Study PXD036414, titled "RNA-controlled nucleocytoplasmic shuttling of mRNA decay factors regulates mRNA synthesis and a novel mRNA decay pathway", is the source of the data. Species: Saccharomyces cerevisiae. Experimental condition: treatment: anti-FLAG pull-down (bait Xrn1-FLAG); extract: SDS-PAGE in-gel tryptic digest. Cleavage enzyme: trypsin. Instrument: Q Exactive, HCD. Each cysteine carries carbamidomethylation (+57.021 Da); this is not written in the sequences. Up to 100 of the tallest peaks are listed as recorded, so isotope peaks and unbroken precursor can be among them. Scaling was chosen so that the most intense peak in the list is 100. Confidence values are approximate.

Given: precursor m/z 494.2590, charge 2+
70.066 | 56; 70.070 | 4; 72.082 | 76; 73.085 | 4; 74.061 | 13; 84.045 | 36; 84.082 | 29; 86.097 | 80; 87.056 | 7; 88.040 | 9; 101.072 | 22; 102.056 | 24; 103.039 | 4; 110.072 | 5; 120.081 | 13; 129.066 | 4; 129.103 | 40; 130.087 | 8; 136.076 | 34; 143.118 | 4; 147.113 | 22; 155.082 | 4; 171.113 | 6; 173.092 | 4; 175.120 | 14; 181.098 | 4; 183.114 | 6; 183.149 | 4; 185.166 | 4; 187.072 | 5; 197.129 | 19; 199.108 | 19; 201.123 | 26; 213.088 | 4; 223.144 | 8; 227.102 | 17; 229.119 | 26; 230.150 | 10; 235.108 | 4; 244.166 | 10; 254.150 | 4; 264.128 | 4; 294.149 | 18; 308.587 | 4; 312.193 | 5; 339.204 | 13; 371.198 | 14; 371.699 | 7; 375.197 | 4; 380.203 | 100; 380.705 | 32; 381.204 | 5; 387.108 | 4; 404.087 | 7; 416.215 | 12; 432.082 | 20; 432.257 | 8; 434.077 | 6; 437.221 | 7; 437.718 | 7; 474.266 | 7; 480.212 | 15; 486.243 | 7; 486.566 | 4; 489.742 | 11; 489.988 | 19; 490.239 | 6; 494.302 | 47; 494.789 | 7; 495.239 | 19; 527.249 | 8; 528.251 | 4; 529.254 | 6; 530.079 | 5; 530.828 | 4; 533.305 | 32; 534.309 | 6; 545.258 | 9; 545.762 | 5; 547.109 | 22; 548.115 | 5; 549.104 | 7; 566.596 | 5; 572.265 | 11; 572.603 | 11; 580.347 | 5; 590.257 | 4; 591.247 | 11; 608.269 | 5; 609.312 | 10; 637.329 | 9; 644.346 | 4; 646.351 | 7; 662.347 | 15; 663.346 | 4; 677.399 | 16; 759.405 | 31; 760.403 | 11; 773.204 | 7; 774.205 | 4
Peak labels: 70.066 Imm-P, 74.061 Imm-T, 84.045 Imm-E-18, 86.097 Imm-L/I, 88.040 Imm-D, 102.056 Imm-E, 175.120 y1, 201.123 a2, 229.119 b2, 371.198 y7-18(2+), 371.699 y7-18(2+) isotope, 380.203 y7(2+), 380.705 y7(2+) isotope, 381.204 y7(2+) 2nd isotope, 432.257 y4, 437.718 y8(2+), 533.305 y5, 534.309 y5 isotope, 662.347 y6, 663.346 y6 isotope, 759.405 y7, 760.403 y7 isotope
ID: LDPETGLSR (99%)
Theoretical neutral mass: 986.5033 Da
Error: +0.2 ppm
Matched intensity: 40%
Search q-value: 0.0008
From protein: Cytosolic neutral trehalase (NTH1, P32356)
Location: 405-413
Neutral mass: 986.503 Da